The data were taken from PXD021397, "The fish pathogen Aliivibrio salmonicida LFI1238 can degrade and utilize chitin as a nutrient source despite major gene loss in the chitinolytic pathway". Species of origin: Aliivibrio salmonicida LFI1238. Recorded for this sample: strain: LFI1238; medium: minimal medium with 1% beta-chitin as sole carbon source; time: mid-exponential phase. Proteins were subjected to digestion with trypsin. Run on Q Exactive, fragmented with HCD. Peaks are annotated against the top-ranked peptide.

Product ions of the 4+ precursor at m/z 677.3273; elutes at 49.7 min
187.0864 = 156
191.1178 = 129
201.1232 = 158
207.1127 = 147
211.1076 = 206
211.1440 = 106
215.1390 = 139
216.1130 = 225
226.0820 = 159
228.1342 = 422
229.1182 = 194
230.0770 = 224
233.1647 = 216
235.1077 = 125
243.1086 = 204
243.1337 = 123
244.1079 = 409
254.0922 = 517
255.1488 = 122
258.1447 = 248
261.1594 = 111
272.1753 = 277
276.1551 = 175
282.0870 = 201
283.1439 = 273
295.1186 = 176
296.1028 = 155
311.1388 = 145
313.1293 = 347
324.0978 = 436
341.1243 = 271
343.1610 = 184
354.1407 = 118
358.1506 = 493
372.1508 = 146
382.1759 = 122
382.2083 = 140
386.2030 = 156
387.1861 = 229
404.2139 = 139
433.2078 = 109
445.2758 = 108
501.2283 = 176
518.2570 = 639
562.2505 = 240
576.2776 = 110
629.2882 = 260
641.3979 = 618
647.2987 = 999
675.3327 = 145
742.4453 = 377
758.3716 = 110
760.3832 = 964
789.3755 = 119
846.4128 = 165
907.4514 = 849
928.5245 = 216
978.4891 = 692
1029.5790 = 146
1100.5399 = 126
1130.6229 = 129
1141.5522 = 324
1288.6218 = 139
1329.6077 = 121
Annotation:
- 647.2987: y5
- 760.3832: y6
- 907.4514: y7
- 978.4891: y8
- 518.2570: y4
- 358.1506: b3
- 244.1079: internal GW
- 1141.5522: y9
- 283.1439: internal FY-CO
- 341.1243: b3-NH3
- 629.2882: y5-H2O
- 258.1447: y2-H2O
- 387.1861: y3-NH3
- 216.1130: internal GW-CO
- 230.0770: internal DN
- 233.1647: internal FL-CO
- 243.1086: internal NQ
- 229.1182: internal ID
- 343.1610: internal IDN
- 501.2283: y4-NH3
- 276.1551: y2
- 201.1232: internal ID-CO
- 386.2030: y3-H2O
- 207.1127: internal YA-CO
- 372.1508: internal ENQ
- 311.1388: internal FY
- 404.2139: y3
- 1288.6218: y10
- 215.1390: internal LE-CO
- 235.1077: internal YA
- 243.1337: internal LE
- 382.1759: internal FYA
- 354.1407: internal ENQ-H2O
- 261.1594: internal FL
Peptide matches:
- NGWIDNFKADKEFYAFLENQEK (90%)
PTMs: none
Elemental formula: C125H176N30O38
Calculated mass: 2705.2762 Da
Precursor error: +1.4 ppm
Explained intensity: 61%
Cleavages seen: 10 of 21
Source protein: Exported protein (VSAL_I2192, B6EIK7)
Residues: 294-315
Species: Aliivibrio salmonicida
Order not shown by the fragments: N1-W3, I4-E12, E21-K22